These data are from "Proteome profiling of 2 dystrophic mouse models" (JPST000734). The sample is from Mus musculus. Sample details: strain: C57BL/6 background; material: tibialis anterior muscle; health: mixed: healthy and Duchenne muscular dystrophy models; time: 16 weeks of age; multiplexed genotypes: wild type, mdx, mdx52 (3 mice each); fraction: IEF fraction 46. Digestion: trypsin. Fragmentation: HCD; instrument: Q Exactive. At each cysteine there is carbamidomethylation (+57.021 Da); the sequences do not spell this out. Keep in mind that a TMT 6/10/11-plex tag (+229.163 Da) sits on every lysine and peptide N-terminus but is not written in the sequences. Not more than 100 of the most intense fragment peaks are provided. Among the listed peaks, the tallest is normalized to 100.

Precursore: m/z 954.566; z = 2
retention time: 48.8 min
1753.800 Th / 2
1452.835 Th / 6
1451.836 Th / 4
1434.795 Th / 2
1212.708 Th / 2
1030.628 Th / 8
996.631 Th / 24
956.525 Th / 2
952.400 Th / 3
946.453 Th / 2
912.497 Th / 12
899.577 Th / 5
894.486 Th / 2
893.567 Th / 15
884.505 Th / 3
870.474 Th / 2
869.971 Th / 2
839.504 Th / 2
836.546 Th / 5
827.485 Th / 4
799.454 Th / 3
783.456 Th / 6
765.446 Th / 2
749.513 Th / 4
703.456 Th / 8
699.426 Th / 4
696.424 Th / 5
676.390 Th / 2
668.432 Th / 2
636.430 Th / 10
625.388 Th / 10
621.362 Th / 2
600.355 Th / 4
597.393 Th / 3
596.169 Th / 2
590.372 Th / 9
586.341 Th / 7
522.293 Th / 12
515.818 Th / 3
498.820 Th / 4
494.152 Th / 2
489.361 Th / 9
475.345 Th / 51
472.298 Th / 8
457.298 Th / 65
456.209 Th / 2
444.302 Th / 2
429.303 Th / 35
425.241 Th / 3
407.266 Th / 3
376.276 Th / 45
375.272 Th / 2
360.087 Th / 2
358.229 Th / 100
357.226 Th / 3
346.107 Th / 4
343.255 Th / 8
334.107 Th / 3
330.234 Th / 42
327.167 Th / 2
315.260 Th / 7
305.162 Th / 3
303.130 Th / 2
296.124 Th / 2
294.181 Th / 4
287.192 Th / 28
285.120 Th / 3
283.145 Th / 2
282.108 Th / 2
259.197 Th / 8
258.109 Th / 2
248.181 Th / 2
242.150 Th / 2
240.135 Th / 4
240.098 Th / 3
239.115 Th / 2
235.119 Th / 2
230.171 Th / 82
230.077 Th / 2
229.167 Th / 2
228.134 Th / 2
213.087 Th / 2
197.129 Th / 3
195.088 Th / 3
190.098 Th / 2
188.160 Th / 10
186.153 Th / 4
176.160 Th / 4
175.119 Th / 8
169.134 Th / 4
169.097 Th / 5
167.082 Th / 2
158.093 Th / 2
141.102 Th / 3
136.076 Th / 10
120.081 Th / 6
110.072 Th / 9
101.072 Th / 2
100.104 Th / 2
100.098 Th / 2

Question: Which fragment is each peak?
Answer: 376.276 [y1 +K]; 475.345 [y2 +V]; 590.372 [y3 +D]; 703.456 [y4 +L]; 899.577 [y6 +PV]; 996.631 [y7 +P]; 498.820 [y7++]; 1212.708 [y9 +SE]; 1451.836 [y12 +PAA]; 287.192 [b1 +G]; 358.229 [b2 +A]; 457.298 [b3 +V]; 625.388 [b5 +PA]; 696.424 [b6 +A]; 783.456 [b7 +S]; 912.497 [b8 +E]; 1434.795 [y12-NH3]; 765.446 [b7-H2O]; 894.486 [b8-H2O]; 259.197 [a1]; 330.234 [a2]; 429.303 [a3]; 597.393 [a5]; 668.432 [a6]; 884.505 [a8]; 141.102 [PA-CO internal]; 169.097 [PA internal]; 169.134 [VP-CO internal]; 197.129 [VP internal]; 240.135 [PAA internal]; 294.181 [PPV internal]; 327.167 [PAAS internal]; 407.266 [PPVL internal]; 425.241 [PVLD internal]; 456.209 [PAASE internal]; 522.293 [PPVLD internal]; 621.362 [PPVLDV internal]; 230.171 [intact tag]; 1452.835 [y12 M+1]

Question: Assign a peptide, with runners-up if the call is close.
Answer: GAVPAASEPPVLDVK
Reliability: secure, 99%

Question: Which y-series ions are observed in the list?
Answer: y1, y2, y3, y4, y6, y7, y9 and y12.